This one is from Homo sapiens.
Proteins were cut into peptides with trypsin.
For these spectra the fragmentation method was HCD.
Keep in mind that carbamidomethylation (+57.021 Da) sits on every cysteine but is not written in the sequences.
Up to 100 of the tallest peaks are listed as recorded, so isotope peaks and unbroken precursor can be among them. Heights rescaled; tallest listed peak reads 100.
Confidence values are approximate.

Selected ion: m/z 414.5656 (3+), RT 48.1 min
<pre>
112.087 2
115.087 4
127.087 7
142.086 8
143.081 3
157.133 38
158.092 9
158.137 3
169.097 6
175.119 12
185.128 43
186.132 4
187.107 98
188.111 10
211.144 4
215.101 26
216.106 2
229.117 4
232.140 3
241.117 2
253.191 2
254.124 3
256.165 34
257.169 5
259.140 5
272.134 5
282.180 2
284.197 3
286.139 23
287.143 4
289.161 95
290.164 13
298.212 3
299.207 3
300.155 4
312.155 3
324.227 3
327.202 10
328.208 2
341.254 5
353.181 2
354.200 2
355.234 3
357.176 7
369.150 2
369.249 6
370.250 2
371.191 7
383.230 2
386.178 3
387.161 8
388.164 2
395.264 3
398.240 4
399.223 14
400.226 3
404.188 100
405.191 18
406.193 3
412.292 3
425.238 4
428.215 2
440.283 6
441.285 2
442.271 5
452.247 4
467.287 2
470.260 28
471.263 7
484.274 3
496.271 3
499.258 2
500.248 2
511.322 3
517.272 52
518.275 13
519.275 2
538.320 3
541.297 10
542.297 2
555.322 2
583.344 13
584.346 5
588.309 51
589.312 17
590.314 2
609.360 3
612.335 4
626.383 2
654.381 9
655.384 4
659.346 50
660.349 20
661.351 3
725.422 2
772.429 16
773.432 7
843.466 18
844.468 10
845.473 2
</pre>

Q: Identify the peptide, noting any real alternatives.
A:
1. DVALALAALDGGR (99%)

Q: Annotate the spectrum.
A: y(4) at 404.188, a(2) at 187.107, y(3) at 289.161, y(5) at 517.272, y(6) at 588.309, y(7) at 659.346, int. AL at 185.128, int. AL-CO at 157.133, int. ALA at 256.165, b(5) at 470.260, b(2) at 215.101, b(3) at 286.139, y(7) M+1 at 660.349, y(9) at 843.466, y(4) M+1 at 405.191, y(6) M+1 at 589.312, y(8) at 772.429, b(4) at 399.223, y(5) M+1 at 518.275, b(6) at 583.344, y(3) M+1 at 290.164, y(1) at 175.119, int. ALAA at 327.202, a(2) M+1 at 188.111, y(9) M+1 at 844.468, y(1)-NH3 at 158.092, b(7) at 654.381, y(4)-NH3 at 387.161, b(5) M+1 at 471.263, y(8) M+1 at 773.432, int. AALD at 371.191, int. ALDG at 357.176, int. ALAL at 369.249, int. ALA M+1 at 257.169, y(3)-NH3 at 272.134, y(5)^2 at 259.140, b(6) M+1 at 584.346, int. AA-CO at 115.087, int. ALD at 300.155, int. AL M+1 at 186.132, int. LD at 229.117, b(7) M+1 at 655.384, b(3) M+1 at 287.143, b(5)-H2O at 452.247, y(7) M+2 at 661.351, int. AA at 143.081, b(4) M+1 at 400.226, int. VALA at 355.234, int. VAL at 284.197, int. AL-CO M+1 at 158.137, y(4) M+2 at 406.193, y(4)-H2O at 386.178, y(2) at 232.140, int. LAL at 298.212, int. ALAL M+1 at 370.250, b(2) M+1 at 216.106, y(5)-H2O at 499.258, y(5)-NH3 at 500.248, y(5) M+2 at 519.275, y(12)-NH3^2 at 555.322, int. ALAA M+1 at 328.208, y(6) M+2 at 590.314, y(9) M+2 at 845.473, a(7) at 626.383, y(4)-NH3 M+1 at 388.164, immonium R-NH3 at 112.087, b(8) at 725.422

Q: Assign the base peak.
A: The peak at m/z 404.188 is the ion y(4), which here means the last 4 residues (DGGR), charge 1+.

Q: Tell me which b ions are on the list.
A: b2, b3, b4, b5, b6, b7 and b8.